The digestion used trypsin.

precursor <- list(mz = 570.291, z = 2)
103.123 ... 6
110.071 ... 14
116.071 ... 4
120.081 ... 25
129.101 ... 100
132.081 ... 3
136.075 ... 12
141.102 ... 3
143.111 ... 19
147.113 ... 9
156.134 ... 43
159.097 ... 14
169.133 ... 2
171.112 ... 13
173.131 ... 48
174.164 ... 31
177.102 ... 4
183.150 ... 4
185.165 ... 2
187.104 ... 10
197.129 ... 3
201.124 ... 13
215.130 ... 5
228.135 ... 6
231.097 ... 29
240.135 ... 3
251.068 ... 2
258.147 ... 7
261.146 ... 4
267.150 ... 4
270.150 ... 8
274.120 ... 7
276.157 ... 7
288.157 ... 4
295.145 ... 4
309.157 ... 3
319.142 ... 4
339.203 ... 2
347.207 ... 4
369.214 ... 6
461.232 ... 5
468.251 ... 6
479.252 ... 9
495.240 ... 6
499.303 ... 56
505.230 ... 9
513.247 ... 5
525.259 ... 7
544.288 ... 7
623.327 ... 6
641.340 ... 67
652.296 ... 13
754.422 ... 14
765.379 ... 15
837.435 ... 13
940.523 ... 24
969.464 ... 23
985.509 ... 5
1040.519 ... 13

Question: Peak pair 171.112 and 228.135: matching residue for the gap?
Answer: Measured gap 57.023 versus residue mass 57.021: a match to glycine (G).

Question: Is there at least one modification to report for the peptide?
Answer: No, nothing to report.

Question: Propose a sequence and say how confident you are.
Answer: VAGFLFNDEK
Estimated probability: 0.99

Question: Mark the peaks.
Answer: 120.08 -> imm(F); 969.46 -> y8; 765.38 -> y6; 652.30 -> y5; 171.11 -> b2; 1040.52 -> y9; 147.11 -> y1; 505.23 -> y4; 258.15 -> y2-18; 276.16 -> y2; 228.14 -> b3